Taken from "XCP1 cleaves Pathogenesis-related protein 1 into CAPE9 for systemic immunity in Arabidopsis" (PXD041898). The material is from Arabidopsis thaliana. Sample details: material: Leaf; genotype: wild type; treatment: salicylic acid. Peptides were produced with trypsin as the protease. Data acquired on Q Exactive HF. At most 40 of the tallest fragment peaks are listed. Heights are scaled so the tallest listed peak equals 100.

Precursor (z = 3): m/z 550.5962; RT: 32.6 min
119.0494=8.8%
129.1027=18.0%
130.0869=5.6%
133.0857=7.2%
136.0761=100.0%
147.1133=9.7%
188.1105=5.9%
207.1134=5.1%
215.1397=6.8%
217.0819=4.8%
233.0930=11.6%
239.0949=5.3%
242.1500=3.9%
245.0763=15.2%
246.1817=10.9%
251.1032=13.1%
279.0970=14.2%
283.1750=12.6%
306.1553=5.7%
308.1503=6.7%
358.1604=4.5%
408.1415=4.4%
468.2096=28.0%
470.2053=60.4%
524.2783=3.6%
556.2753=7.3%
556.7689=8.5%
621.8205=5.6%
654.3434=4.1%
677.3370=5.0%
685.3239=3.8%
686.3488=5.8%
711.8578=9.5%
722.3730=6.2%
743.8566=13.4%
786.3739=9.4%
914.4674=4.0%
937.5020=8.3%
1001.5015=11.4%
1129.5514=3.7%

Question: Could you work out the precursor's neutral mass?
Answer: That works out to 1648.767 Da: (m/z − 1.00728) × 3.

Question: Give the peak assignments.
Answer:
y1-H2O: 129.1027
y1-NH3: 130.0869
Imm-Y: 136.0761
y1: 147.1133
int DE-CO: 217.0819
int IQ: 242.1500
int DE: 245.0763
y2: 246.1817
a2: 251.1032
b2: 279.0970
int DEI: 358.1604
b3: 408.1415
y9-H2O^2: 556.2753
y9-NH3^2: 556.7689
y10^2: 621.8205
y11-CH4SO^2: 654.3434
y11-H2O^2: 677.3370
y5: 685.3239
y11^2: 686.3488
y12-CH4SO^2: 711.8578
y6-CH4SO: 722.3730
y12^2: 743.8566
y6: 786.3739
y7: 914.4674
y8-CH4SO: 937.5020
y8: 1001.5015
y9: 1129.5514

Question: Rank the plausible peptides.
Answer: {"YDEIQSKTYM(+15.99)EVK": "99%"}

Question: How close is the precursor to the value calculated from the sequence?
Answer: A theoretical m/z of 550.5958 puts the error at +0.8 ppm.